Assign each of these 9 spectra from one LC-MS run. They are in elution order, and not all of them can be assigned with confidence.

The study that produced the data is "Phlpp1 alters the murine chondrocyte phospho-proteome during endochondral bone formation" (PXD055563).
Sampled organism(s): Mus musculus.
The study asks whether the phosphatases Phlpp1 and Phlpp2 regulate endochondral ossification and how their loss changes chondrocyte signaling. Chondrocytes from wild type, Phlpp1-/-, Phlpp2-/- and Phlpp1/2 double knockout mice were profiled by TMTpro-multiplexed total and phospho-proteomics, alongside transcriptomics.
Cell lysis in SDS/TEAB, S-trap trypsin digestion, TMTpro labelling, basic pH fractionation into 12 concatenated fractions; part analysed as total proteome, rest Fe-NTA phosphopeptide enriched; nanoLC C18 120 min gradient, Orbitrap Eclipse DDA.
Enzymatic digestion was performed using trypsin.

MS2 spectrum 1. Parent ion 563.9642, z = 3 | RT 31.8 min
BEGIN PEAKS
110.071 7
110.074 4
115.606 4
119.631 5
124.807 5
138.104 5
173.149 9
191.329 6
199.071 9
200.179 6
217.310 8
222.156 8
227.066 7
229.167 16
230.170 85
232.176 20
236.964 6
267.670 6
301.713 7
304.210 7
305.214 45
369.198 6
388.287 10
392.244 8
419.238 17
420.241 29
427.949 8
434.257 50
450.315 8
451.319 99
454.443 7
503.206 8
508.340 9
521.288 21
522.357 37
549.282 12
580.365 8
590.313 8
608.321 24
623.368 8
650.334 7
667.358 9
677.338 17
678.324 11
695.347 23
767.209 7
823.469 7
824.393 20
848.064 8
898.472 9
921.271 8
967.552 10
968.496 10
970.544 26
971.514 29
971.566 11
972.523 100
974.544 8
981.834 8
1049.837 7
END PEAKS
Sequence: (+304.21)-ESSSEDQTAK(+304.21)
Conf.: 95%
Modified residues: a TMTpro tag on the N-terminus and a TMTpro tag on K10
Molecular formula: C57[13C]14H118N14[15N]4O28
Matched intensity: 36%
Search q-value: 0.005
Protein match: Protein PRRC2C (Prrc2c, Q3TLH4)
Organism: Mus musculus
Explained peaks: 305.214: cleaved tag; 434.257: b1; 451.319: y1; 521.288: b2; 522.357: y2; 590.313: b3-H2O; 608.321: b3; 667.358: a4; 677.338: b4-H2O; 695.347: b4; 824.393: b5

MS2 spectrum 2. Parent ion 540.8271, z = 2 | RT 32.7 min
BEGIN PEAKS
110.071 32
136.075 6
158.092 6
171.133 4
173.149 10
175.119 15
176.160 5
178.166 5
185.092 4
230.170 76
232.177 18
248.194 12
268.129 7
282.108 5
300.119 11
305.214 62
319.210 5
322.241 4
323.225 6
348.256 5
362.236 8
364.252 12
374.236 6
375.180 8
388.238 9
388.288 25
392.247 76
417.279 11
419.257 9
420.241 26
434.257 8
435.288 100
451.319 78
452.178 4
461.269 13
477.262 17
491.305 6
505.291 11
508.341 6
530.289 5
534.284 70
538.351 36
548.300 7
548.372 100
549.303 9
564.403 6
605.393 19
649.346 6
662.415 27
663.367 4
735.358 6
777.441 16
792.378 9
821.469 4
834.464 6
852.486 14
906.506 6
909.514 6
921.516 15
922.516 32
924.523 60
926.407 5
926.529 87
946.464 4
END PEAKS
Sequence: no peptide assigned

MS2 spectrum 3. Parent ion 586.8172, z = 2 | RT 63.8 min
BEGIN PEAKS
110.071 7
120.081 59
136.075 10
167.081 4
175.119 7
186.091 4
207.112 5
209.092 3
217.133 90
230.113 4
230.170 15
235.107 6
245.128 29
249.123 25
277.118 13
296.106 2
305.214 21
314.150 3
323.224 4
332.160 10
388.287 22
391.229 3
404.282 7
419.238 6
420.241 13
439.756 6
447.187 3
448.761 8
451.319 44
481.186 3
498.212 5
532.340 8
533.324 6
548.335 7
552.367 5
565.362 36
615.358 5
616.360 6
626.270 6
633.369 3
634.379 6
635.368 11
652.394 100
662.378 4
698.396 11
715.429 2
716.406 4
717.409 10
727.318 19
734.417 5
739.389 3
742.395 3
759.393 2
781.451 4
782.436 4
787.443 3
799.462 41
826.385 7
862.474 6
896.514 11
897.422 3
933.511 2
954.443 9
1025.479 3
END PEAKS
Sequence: no confident match

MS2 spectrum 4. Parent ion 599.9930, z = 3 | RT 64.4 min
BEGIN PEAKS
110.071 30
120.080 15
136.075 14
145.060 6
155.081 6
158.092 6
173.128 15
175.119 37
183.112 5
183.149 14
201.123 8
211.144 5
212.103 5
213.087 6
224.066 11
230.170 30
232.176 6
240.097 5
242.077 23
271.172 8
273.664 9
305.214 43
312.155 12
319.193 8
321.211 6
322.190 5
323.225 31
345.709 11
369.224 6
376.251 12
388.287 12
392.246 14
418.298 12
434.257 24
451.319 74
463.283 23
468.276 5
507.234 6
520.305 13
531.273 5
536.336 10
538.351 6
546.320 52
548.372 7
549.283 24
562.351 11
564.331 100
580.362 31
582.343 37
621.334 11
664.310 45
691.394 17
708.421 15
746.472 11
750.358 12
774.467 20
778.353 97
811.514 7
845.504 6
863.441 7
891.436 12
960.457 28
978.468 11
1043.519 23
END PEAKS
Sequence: not identified

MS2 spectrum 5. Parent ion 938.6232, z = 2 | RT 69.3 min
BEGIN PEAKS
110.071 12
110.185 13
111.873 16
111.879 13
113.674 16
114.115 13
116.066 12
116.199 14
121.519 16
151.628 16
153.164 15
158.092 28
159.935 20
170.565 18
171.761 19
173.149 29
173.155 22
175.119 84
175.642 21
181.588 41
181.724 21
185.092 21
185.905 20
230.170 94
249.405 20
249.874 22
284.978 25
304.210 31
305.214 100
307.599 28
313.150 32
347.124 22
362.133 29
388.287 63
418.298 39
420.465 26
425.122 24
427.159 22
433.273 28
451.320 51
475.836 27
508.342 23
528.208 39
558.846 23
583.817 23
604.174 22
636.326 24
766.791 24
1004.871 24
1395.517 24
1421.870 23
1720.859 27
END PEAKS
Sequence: unknown

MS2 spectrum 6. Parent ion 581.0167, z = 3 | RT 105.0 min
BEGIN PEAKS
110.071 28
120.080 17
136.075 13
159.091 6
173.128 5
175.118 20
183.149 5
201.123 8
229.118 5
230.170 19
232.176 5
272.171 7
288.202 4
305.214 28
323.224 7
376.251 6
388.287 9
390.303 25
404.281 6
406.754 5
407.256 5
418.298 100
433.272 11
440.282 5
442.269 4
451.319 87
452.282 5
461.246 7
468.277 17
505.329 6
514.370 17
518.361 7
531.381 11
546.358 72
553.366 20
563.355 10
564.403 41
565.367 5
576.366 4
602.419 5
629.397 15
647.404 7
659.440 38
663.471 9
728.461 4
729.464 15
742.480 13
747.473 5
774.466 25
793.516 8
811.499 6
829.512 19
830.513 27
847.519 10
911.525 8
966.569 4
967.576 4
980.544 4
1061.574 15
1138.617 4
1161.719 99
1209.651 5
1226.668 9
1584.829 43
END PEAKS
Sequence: no confident match

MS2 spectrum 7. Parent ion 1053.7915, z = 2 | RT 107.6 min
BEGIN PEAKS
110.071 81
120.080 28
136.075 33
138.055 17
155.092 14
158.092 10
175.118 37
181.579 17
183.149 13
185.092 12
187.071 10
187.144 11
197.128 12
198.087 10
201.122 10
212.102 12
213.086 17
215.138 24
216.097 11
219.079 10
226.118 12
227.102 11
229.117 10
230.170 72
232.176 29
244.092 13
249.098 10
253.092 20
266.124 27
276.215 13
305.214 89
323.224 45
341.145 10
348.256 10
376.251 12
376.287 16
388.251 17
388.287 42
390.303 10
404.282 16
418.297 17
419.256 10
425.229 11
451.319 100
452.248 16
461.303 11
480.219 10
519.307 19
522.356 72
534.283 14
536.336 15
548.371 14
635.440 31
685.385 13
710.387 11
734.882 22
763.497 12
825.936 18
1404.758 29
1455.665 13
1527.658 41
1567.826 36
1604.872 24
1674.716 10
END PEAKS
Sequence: unknown

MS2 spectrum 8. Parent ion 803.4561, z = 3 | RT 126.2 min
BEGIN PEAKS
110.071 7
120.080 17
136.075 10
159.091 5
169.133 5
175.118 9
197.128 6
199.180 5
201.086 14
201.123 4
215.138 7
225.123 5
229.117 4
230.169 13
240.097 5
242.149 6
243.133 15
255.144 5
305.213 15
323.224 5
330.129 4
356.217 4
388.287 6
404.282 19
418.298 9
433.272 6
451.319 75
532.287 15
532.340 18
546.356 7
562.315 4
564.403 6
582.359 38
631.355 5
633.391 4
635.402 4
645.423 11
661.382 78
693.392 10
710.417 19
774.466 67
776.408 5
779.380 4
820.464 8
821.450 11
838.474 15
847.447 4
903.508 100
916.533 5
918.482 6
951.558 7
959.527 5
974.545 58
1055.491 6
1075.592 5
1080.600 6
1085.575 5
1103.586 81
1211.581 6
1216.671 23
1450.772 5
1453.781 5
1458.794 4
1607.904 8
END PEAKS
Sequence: no peptide assigned

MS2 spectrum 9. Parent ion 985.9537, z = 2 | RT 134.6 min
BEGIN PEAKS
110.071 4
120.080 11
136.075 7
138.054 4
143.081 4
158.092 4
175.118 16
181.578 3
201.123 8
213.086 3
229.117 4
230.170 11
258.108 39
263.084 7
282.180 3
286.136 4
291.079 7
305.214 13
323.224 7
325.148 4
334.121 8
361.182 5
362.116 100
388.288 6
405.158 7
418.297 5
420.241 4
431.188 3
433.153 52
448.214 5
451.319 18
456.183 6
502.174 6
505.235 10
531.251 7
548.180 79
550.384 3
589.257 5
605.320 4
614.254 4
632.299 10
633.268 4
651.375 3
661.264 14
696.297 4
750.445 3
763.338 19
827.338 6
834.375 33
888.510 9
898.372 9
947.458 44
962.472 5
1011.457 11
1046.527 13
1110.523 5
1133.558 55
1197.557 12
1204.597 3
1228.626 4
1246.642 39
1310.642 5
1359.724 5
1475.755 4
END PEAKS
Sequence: unidentified